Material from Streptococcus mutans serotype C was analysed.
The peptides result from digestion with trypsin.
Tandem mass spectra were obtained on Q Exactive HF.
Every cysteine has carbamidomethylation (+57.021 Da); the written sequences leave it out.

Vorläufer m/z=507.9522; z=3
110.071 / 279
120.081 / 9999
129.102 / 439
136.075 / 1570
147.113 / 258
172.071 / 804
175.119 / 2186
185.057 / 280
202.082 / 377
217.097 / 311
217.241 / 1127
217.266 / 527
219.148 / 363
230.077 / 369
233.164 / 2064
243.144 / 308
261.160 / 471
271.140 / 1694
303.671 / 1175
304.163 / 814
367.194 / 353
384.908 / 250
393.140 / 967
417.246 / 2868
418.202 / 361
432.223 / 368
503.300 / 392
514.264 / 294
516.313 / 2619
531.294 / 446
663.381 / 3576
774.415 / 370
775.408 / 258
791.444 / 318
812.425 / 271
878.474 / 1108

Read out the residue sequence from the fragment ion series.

The neutral mass calculated from the precursor m/z 507.9522 and charge 3+ is 1520.835 Da.

Here is the y series, read from the C-terminus and starting from water plus a proton (19.018):
y1 175.119: +156.101 = R
y2 304.163: +129.044 = E
y3 417.246: +113.083 = L/I
y4 516.313: +99.067 = V
y5 663.381: +147.068 = F
y6 791.444: +128.063 = Q
y7 878.474: +87.030 = S
Gap between the last y ion and the whole peptide (MH+): 643.37 = an unresolved gap

Here is the b series, read from the N-terminus and starting from a proton (1.007):
b2 261.160: +260.153 = a gap that may be F + L/I (this step gives no order)
b4 432.223: +171.063 = a gap that may be G + N (this step gives no order)
b5 531.294: +99.071 = V

From b 531.294, y 878.474 and the neutral mass: 113.08 = L/I

Partial sequence: [260.153 Da][171.063 Da]VLSQFVLER. L is written for L/I.

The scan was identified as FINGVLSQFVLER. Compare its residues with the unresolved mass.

FI weighs 260.152, for the gap of 260.153.
NG weighs 171.064, for the gap of 171.063.
Its calculated mass is 1520.835 Da, and the precursor gives 1520.835.

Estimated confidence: confident
Ions assigned: immonium F at 120.081; int(NG) at 172.071; y1 at 175.119; a2 at 233.164; b2 at 261.160; int(NGV) at 271.140; y2 at 304.163; y3 at 417.246; b4 at 432.223; a5 at 503.300; b5-17 at 514.264; y4 at 516.313; b5 at 531.294; y5 at 663.381; y6-17 at 774.415; y6 at 791.444; y7 at 878.474